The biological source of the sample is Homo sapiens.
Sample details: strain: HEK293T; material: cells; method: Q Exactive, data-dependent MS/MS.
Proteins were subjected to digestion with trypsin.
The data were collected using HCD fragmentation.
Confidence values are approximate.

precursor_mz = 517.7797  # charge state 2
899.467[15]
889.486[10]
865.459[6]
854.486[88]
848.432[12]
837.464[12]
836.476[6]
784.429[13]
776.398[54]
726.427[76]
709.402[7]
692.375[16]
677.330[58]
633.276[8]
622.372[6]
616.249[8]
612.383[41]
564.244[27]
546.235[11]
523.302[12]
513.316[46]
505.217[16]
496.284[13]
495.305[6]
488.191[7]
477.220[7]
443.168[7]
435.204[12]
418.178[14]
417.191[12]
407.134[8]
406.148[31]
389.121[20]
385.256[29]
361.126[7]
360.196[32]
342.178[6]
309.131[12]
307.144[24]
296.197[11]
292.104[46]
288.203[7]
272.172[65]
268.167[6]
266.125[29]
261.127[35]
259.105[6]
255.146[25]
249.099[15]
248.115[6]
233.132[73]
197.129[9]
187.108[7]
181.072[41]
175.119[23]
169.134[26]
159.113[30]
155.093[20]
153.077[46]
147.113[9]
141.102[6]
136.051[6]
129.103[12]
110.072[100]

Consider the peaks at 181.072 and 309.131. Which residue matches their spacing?
Observed 128.059, residue mass 128.059, matched to glutamine (Q).

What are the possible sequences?
(+43.01)-HQNVQLPR
Confidence: confident, 99%

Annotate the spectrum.
y1 175.119 | y2 272.172 | y3 385.256 | y4 513.316 | y5 612.383 | y6 726.427 | y7 854.486 | b1 181.072 | b2 309.131 | y2-NH3 255.146 | y4-H2O 495.305 | y4-NH3 496.284 | y6-NH3 709.402 | y7-NH3 837.464 | b2-NH3 292.104 | b3-NH3 406.148 | b4-NH3 505.217 | b5-NH3 633.276 | a1 153.077 | internal QNV 342.178 | imm. H 110.072

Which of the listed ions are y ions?
y1, y2, y3, y4, y5, y6 and y7.

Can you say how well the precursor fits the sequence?
We calculate m/z 517.7781, so the error is +3.0 ppm.

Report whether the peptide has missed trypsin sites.
No, none.